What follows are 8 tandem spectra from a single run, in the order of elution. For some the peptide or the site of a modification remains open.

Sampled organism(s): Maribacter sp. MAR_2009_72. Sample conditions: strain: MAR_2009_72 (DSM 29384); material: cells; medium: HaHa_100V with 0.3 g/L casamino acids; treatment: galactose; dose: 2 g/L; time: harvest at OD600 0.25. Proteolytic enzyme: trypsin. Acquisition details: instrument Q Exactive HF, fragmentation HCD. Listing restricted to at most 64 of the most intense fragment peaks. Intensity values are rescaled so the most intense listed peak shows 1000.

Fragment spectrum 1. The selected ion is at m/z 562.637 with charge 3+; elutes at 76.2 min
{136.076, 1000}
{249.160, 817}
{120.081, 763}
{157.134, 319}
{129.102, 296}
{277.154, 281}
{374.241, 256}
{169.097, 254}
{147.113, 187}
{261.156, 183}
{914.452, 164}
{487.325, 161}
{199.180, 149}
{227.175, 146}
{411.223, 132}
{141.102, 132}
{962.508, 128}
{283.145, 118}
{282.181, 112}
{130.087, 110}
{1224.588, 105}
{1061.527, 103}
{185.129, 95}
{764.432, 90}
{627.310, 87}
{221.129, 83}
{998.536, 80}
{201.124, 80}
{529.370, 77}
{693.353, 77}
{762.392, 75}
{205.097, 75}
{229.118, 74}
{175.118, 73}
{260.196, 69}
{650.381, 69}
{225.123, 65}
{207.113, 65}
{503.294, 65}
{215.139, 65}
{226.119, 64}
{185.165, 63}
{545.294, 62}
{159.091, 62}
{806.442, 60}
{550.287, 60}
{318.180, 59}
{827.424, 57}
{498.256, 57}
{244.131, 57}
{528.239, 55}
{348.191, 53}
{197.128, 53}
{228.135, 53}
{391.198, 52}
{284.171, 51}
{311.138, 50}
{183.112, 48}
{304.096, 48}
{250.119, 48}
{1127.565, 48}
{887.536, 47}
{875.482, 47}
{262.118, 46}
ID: YIPALESFNYILNK isolated at M+1 (prob. 0.99)
Backbone bonds with an ion: 9 of 13
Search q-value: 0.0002
Residues whose order the peaks leave open: Y1-I2, P3-L5, S7-F8
Marked peaks: 120.081 -> immonium F | 129.102 -> y1-H2O | 130.087 -> y1-NH3 | 136.076 -> immonium Y | 141.102 -> PA-CO internal | 147.113 -> y1 | 157.134 -> AL-CO internal | 169.097 -> PA internal | 185.129 -> AL internal | 199.180 -> IL-CO internal | 227.175 -> IL internal | 228.135 -> LN internal | 244.131 -> y2-NH3 | 249.160 -> a2 | 261.156 -> y2 | 262.118 -> FN internal | 277.154 -> b2 | 282.181 -> IPA internal | 374.241 -> y3 | 391.198 -> NYI internal | 411.223 -> PALE internal | 487.325 -> y4 | 498.256 -> PALES internal | 650.381 -> y5 | 764.432 -> y6 | 998.536 -> y8 | 1127.565 -> y9

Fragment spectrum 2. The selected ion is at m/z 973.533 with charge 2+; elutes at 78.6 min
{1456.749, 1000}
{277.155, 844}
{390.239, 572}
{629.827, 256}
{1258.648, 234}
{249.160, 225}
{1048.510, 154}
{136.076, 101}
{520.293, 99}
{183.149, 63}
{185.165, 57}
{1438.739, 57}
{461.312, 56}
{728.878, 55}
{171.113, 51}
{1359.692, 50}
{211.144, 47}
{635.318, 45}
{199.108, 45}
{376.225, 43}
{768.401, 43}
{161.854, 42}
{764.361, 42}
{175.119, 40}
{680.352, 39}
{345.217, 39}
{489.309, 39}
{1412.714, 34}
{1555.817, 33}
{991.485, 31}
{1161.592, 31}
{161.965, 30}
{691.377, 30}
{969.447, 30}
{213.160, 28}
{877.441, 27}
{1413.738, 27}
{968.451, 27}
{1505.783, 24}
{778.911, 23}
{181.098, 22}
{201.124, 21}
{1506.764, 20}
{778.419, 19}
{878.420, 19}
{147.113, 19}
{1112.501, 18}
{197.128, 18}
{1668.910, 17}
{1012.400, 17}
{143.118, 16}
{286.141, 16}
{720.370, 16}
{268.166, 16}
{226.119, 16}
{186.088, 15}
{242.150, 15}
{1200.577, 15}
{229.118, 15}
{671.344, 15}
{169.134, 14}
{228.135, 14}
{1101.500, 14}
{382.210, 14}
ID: LYLVPTPIGNLEDMTLR isolated at M+1 (prob. 0.99)
Backbone bonds with an ion: 13 of 16
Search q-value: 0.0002
From protein: Ribosomal RNA small subunit methyltransferase I (rsmI, A0ABY0UY21)
Residues whose order the peaks leave open: L1-Y2, M14-L16
Marked peaks: 136.076 -> immonium Y | 143.118 -> IG-CO internal | 169.134 -> VP-CO internal | 171.113 -> IG internal | 175.119 -> y1 | 181.098 -> PT-H2O internal | 183.149 -> PI-CO internal | 185.165 -> LV-CO internal | 197.128 -> VP internal | 199.108 -> PT internal | 211.144 -> PI internal | 213.160 -> LV internal | 228.135 -> NL internal | 249.160 -> a2 | 268.166 -> PIG internal | 277.155 -> b2 | 376.225 -> YLV internal | 382.210 -> PIGN internal | 390.239 -> b3 | 461.312 -> a4 | 489.309 -> b4 | 520.293 -> y4 | 629.827 -> y11 2+ | 635.318 -> y5 | 671.344 -> y12-H2O 2+ | 680.352 -> y12 2+ | 720.370 -> y13-NH3 2+ | 728.878 -> y13 2+ | 764.361 -> y6 | 778.419 -> y14 2+ | 877.441 -> y7 | 991.485 -> y8 | 1048.510 -> y9 | 1161.592 -> y10 | 1258.648 -> y11 | 1359.692 -> y12 | 1438.739 -> y13-H2O | 1456.749 -> y13 | 1555.817 -> y14 | 1668.910 -> y15

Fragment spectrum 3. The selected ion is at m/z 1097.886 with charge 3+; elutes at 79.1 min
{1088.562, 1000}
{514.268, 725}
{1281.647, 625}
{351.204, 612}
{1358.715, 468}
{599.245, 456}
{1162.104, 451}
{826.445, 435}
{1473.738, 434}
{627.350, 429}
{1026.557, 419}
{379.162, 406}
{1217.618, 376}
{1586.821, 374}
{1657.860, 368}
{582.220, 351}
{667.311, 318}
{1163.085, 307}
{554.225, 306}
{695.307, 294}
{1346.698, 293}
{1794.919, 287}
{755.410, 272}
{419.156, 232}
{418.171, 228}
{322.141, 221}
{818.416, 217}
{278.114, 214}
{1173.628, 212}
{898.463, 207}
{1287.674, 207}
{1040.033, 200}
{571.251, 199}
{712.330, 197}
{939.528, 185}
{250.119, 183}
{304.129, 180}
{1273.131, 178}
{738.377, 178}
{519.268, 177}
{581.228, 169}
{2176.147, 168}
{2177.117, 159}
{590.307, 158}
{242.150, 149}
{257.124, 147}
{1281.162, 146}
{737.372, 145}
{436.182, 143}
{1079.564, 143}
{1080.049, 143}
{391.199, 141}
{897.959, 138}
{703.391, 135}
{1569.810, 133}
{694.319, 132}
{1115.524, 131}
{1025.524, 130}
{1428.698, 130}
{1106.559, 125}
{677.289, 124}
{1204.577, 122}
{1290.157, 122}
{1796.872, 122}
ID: GYTNYIQQFPNGLHALDANFSLAQLYFGK isolated at M+1 (prob. 0.99)
Backbone bonds with an ion: 21 of 28
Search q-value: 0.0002
Residues whose order the peaks leave open: G1-T3, N11-L13, F27-K29
Marked peaks: 242.150 -> IQ internal | 250.119 -> NY-CO internal | 257.124 -> QQ internal | 278.114 -> NY internal | 304.129 -> b3-H2O | 322.141 -> b3 | 351.204 -> y3 | 379.162 -> YTN internal | 391.199 -> NYI internal | 418.171 -> b4-H2O | 419.156 -> b4-NH3 | 436.182 -> b4 | 514.268 -> y4 | 519.268 -> PNGLH internal | 571.251 -> a5 | 582.220 -> b5-NH3 | 590.307 -> PNGLHA internal | 599.245 -> b5 | 627.350 -> y5 | 694.319 -> b6-H2O | 695.307 -> b6-NH3 | 712.330 -> b6 | 737.372 -> y13 2+ | 738.377 -> y6-NH3 | 755.410 -> y6 | 826.445 -> y7 | 897.959 -> y16 2+ | 898.463 -> y16 2+ 13C | 939.528 -> y8 | 1026.557 -> y9 | 1040.033 -> y19 2+ | 1079.564 -> y20-H2O 2+ | 1080.049 -> y20-NH3 2+ | 1088.562 -> y20 2+ | 1115.524 -> b9 | 1162.104 -> y21 2+ | 1173.628 -> y10 | 1217.618 -> y22-NH3 2+ | 1281.162 -> y23-H2O 2+ | 1281.647 -> y23-NH3 2+ | 1287.674 -> y11 | 1290.157 -> y23 2+ | 1346.698 -> y24 2+ | 1358.715 -> y12 | 1473.738 -> y13 | 1569.810 -> y14-NH3 | 1586.821 -> y14 | 1657.860 -> y15 | 1794.919 -> y16

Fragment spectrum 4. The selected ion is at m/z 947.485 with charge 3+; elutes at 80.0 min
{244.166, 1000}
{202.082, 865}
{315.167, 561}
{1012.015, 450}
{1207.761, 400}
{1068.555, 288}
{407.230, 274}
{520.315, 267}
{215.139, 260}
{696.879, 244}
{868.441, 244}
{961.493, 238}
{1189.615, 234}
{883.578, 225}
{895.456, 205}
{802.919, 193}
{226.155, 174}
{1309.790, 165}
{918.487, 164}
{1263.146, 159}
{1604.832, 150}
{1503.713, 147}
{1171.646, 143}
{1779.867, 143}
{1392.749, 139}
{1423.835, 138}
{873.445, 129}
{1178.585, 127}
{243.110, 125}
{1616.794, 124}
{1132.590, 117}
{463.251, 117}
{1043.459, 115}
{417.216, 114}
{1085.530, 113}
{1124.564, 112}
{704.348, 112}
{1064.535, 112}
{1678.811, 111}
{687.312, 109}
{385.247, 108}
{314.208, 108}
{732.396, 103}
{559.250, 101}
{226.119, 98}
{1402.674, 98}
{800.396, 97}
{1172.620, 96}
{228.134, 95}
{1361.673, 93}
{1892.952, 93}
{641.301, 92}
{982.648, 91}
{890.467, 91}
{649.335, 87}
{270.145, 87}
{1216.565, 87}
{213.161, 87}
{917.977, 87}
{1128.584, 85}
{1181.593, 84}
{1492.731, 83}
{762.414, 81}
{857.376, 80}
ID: SNLFNQLTSVMPDLRLDYPDIYPK isolated at M+1 (prob. 0.99)
Backbone bonds with an ion: 16 of 23
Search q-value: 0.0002
Residues whose order the peaks leave open: S1-N2, P12-D13, L14-D17, P19-D20, P23-K24
Marked peaks: 202.082 -> b2 | 215.139 -> LT internal | 226.155 -> y2-H2O | 228.134 -> NL internal | 243.110 -> NQ internal | 244.166 -> y2 | 315.167 -> b3 | 407.230 -> y3 | 520.315 -> y4 | 559.250 -> b5-NH3 | 687.312 -> b6-NH3 | 696.879 -> y11 2+ | 732.396 -> y6 | 800.396 -> b7-NH3 | 802.919 -> y13 2+ | 868.441 -> y14 2+ | 895.456 -> y7 | 917.977 -> y15 2+ | 918.487 -> y15 2+ 13C | 961.493 -> y16 2+ | 1012.015 -> y17 2+ | 1068.555 -> y18 2+ | 1132.590 -> y19 2+ | 1189.615 -> y20 2+ | 1263.146 -> y21 2+ | 1392.749 -> y11 | 1604.832 -> y13

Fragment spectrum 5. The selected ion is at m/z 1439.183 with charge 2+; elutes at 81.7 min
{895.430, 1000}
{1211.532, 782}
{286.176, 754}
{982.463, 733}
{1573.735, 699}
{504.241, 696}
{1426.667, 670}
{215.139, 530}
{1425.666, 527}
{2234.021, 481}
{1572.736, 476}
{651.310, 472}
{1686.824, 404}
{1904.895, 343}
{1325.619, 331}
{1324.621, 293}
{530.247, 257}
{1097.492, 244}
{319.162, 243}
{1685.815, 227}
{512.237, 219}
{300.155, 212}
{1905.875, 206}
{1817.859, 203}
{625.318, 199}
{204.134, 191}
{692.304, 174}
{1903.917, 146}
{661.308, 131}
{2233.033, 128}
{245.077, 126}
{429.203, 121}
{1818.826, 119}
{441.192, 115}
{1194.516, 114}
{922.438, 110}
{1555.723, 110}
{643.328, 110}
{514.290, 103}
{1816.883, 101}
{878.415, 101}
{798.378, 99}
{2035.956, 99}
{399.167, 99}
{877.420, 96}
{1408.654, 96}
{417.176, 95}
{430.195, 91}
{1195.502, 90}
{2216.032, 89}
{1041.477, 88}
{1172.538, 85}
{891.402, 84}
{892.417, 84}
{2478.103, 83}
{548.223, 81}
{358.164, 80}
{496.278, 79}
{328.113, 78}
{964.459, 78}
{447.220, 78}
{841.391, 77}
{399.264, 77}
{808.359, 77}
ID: TIAIDEPTMSMLFTINDSPFFGQDGK isolated at M+2 (prob. 0.99)
Backbone bonds with an ion: 19 of 25
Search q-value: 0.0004
Residues whose order the peaks leave open: T1-I2, P7-M11, G25-K26
Marked peaks: 204.134 -> y2 | 215.139 -> b2 | 245.077 -> DE internal | 286.176 -> b3 | 300.155 -> AID internal | 319.162 -> y3 | 358.164 -> IDE internal | 399.264 -> b4 | 430.195 -> y4-NH3 | 447.220 -> y4 | 496.278 -> b5-H2O | 504.241 -> y5 | 514.290 -> b5 | 548.223 -> PTMSM internal | 625.318 -> b6-H2O | 643.328 -> b6 | 651.310 -> y6 | 661.308 -> PTMSML internal | 692.304 -> PFFGQD internal | 798.378 -> y7 | 877.420 -> y8-H2O | 895.430 -> y8 | 964.459 -> y9-H2O | 982.463 -> y9 | 1097.492 -> y10 | 1172.538 -> b11-H2O | 1194.516 -> y11-NH3 | 1211.532 -> y11 | 1324.621 -> y12 | 1325.619 -> y12 13C | 1425.666 -> y13 | 1426.667 -> y13 13C | 1572.736 -> y14 | 1573.735 -> y14 13C | 1685.815 -> y15 | 1686.824 -> y15 13C | 2233.033 -> y20 | 2234.021 -> y20 13C

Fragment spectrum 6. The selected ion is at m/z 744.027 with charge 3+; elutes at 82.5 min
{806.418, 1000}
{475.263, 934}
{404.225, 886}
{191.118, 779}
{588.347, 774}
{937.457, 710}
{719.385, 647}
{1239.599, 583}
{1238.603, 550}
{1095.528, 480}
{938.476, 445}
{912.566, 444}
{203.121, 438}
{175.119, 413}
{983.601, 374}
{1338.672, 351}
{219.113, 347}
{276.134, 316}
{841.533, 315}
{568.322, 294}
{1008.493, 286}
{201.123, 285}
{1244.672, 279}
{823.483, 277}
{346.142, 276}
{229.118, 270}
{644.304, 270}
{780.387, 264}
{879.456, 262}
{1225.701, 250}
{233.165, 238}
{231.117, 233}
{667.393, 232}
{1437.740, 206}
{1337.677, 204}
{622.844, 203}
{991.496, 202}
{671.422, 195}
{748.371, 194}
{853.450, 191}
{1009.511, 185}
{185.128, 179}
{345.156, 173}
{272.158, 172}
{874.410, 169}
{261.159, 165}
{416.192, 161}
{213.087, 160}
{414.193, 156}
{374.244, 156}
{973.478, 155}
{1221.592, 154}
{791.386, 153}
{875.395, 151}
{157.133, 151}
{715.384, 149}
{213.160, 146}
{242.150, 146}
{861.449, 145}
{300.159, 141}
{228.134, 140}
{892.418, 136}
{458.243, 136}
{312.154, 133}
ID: MVDLNAFTLESAMSMIAGTAR isolated at M+1 (prob. 0.99)
Backbone bonds with an ion: 14 of 20
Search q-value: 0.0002
From protein: Large ribosomal subunit protein uL11 (rplK, A0A223V7C8)
Residues whose order the peaks leave open: M1-V2, L4-A6, L9-E10, G18-A20
Marked peaks: 157.133 -> IA-CO internal | 175.119 -> y1 | 185.128 -> IA internal | 191.118 -> AF-CO internal | 201.123 -> DL-CO internal | 203.121 -> a2 | 219.113 -> AF internal | 228.134 -> LN internal | 229.118 -> DL internal | 231.117 -> b2 | 242.150 -> IAG internal | 346.142 -> b3 | 404.225 -> y4 | 458.243 -> y5-NH3 | 475.263 -> y5 | 588.347 -> y6 | 644.304 -> b6 | 719.385 -> y7 | 791.386 -> b7 | 806.418 -> y8 | 874.410 -> b8-H2O | 875.395 -> b8-NH3 | 892.418 -> b8 | 937.457 -> y9 | 1008.493 -> y10 | 1095.528 -> y11 | 1221.592 -> b11

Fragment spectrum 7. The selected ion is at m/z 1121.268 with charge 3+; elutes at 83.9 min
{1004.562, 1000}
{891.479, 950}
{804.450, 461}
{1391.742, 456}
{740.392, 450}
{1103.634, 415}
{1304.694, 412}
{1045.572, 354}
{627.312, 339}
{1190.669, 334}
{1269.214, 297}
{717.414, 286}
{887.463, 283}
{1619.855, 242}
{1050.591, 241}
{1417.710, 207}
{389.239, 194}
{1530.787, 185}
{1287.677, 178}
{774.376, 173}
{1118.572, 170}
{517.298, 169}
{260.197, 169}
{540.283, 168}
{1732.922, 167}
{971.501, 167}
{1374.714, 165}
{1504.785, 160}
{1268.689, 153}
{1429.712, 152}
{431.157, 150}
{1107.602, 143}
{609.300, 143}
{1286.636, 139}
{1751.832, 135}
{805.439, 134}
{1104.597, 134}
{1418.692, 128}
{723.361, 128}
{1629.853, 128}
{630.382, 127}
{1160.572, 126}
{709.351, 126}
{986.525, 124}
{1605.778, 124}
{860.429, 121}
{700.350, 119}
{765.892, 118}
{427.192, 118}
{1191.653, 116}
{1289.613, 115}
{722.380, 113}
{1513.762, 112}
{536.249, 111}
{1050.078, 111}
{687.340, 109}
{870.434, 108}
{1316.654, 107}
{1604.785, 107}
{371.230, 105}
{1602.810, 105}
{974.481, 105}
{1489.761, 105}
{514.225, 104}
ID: ISPNSQIFSNN[+0.9840]TLLVLDLSNSVLSSSLQELK (prob. 0.55); or ISPNSQIFSN[+0.9840]NTLLVLDLSNSVLSSSLQELK (prob. 0.35)
Marked peaks under the best match: 260.197 -> y2 | 371.230 -> y3-H2O | 389.239 -> y3 | 427.192 -> PNSQ internal | 517.298 -> y4 | 609.300 -> b6-H2O | 627.312 -> b6 | 630.382 -> y5 | 717.414 -> y6 | 722.380 -> b7-H2O | 723.361 -> b7-NH3 | 740.392 -> b7 | 804.450 -> y7 | 870.434 -> b8-NH3 | 887.463 -> b8 | 891.479 -> y8 | 1004.562 -> y9 | 1103.634 -> y10 | 1190.669 -> y11 | 1287.677 -> y12-NH3 | 1304.694 -> y12 | 1374.714 -> y13-NH3 | 1391.742 -> y13 | 1417.710 -> b13 | 1513.762 -> b14-NH3 | 1530.787 -> b14 | 1602.810 -> y15-NH3 | 1619.855 -> y15 | 1629.853 -> b15 | 1732.922 -> y16

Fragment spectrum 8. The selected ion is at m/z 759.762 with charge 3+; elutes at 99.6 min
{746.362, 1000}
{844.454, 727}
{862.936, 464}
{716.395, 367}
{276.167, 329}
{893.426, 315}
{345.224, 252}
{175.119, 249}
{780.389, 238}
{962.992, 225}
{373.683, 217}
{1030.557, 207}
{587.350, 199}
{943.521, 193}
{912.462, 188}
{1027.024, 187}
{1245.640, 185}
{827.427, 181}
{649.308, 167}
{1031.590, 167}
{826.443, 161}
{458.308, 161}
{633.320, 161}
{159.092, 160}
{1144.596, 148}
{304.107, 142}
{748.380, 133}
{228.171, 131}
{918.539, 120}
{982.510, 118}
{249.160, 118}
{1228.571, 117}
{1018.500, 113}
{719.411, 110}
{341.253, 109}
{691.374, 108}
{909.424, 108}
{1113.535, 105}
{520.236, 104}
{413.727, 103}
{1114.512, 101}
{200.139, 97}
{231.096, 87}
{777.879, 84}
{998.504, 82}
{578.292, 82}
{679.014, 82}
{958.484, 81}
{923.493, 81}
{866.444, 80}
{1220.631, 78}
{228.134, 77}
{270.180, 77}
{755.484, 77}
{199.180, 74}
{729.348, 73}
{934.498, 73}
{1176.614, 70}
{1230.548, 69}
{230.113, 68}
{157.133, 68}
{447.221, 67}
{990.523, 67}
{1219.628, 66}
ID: VKLPFGLYITNSVQEEIGLR isolated at M+1 (prob. 0.99)
Backbone bonds with an ion: 14 of 19
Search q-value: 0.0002
Residues whose order the peaks leave open: V1-K2, P4-L7, G18-L19
Marked peaks: 175.119 -> y1 | 228.171 -> b2 | 341.253 -> b3 | 345.224 -> y3 | 413.727 -> y7-H2O 2+ | 458.308 -> y4 | 587.350 -> y5 | 716.395 -> y6 | 755.484 -> b7 | 826.443 -> y7-H2O | 827.427 -> y7-NH3 | 844.454 -> y7 | 918.539 -> b8 | 943.521 -> y8 | 1030.557 -> y9 | 1144.596 -> y10 | 1245.640 -> y11